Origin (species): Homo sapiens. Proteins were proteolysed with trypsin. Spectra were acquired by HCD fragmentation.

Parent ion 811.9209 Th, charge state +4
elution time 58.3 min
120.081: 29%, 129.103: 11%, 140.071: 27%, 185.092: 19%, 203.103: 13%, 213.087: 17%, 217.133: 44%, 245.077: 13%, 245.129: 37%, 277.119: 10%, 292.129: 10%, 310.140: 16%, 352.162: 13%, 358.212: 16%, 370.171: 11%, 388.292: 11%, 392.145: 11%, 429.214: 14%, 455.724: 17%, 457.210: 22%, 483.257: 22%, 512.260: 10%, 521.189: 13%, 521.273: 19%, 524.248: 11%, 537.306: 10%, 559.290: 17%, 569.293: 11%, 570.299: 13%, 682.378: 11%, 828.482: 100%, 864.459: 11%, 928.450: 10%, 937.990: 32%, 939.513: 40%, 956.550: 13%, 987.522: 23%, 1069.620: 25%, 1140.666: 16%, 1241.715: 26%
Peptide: ETPFLSNPGTNLVFEDEITALQPEVDKLK
Confidence: probable
Close rivals: n/a
Molecular formula: C146H230N34O49 | Monoisotopic mass: 3243.6551 Da | Mass error: -0.2 ppm | Bonds covered: 9 of 28 | Source protein: 5'-nucleotidase (NT5E, P21589) | Observed mass: 3243.654 Da
Peak labels:
828.482  y(7)
217.133  int(PF-CO)
939.513  y(8)-NH3
245.129  int(PF)
937.990  y(16)^2
120.081  imm. F
1241.715  y(11)
1069.620  y(9)
987.522  y(17)^2
457.210  b(4)-H2O
483.257  int(PGTNL)
213.087  b(2)-H2O
559.290  int(PFLSN)
310.140  b(3)-H2O
1140.666  y(10)
358.212  int(PFL)
203.103  a(2)
570.299  b(5)-H2O
521.189  int(FEDE)
956.550  y(8)
245.077  int(ED)
388.292  y(3)
129.103  y(1)-H2O
569.293  int(PEVDK)
370.171  int(NPGT)
392.145  int(FED)
682.378  int(PEVDKL)
864.459  y(15)^2
277.119  int(FE)